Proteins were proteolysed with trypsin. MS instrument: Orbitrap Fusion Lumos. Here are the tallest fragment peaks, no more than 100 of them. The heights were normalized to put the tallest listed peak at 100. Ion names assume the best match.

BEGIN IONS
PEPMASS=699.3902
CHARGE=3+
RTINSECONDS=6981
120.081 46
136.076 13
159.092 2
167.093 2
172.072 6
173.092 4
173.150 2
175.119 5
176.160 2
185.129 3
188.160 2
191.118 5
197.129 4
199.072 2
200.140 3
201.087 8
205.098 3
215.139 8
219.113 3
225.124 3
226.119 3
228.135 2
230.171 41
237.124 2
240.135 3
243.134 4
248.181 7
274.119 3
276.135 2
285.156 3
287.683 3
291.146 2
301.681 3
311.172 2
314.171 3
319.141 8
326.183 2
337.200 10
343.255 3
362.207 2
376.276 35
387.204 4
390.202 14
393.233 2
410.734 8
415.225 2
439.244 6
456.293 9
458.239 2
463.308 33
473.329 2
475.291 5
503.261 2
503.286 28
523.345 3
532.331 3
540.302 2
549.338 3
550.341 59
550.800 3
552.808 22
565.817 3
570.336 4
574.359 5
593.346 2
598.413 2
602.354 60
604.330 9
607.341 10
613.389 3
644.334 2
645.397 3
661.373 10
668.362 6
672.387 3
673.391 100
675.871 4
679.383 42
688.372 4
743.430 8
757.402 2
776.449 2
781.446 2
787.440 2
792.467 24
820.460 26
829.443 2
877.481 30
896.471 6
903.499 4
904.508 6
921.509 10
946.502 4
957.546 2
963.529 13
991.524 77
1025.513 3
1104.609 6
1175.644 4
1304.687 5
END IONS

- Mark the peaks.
  376.276 -> y1+, 463.308 -> y2+, 550.341 -> y3+, 679.383 -> y4+, 792.467 -> y5+, 921.509 -> y6+, 390.202 -> b1+, 503.286 -> b2+, 602.354 -> b3+, 673.391 -> b4+, 820.460 -> b5+, 877.481 -> b6+, 991.524 -> b7+, 1104.609 -> b8+, 1175.644 -> b9+, 1304.687 -> b10+, 532.331 -> y3-H2O+, 661.373 -> y4-H2O+, 903.499 -> y6-H2O+, 362.207 -> a1+, 475.291 -> a2+, 574.359 -> a3+, 645.397 -> a4+, 963.529 -> a7+, 172.072 -> int(GN), 173.092 -> int(AE-CO), 185.129 -> int(LA), 191.118 -> int(AF-CO), 200.140 -> int(NL-CO), 201.087 -> int(AE), 205.098 -> int(FG), 215.139 -> int(EL-CO), 219.113 -> int(AF), 225.124 -> int(EL-H2O), 228.135 -> int(NL), 243.134 -> int(EL), 276.135 -> int(AFG), 285.156 -> int(GNL), 314.171 -> int(LAE), 319.141 -> int(FGN), 120.081 -> imm. F, 230.171 -> cleaved tag

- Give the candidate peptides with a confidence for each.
  (tmt)-C(cam)LVAFGNLAELESSK(tmt), very high

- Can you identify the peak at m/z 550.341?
  Ion y3+ is the peak at m/z 550.341: the last 3 residues (SSK), charge 1+.